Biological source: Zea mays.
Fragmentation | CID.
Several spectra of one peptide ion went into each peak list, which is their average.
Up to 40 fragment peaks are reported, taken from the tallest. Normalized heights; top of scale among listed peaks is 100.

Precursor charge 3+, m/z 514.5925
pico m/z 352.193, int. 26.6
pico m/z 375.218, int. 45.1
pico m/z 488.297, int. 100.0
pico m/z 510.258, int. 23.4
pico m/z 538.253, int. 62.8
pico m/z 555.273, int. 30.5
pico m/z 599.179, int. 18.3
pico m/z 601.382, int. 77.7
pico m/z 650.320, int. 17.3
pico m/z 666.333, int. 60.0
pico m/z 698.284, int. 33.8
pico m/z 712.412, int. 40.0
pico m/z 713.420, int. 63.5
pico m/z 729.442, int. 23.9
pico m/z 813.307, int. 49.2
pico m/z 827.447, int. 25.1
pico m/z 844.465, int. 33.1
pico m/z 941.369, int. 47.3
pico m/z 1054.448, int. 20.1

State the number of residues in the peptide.
The peptide has 13 residues.

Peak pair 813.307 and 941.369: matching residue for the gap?
It works out to 128.062, which fits glutamine (Q) (residue mass 128.059).

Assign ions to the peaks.
y(3) +VEK (375.218) | y(4) +L (488.297) | y(5) +L (601.382) | y(6) +Q (729.442) | y(7) +D (844.465) | b(3) +TLH (352.193) | b(5) +DA (538.253) | b(6) +C[Carbamidomethyl] (698.284) | b(7) +D (813.307) | b(8) +Q (941.369) | b(9) +L (1054.448) | y(6)-NH3 (712.412) | y(7)-NH3 (827.447) | a(5) (510.258)

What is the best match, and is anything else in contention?
TLHDAC[Carbamidomethyl]DQLLVEK, probability 99%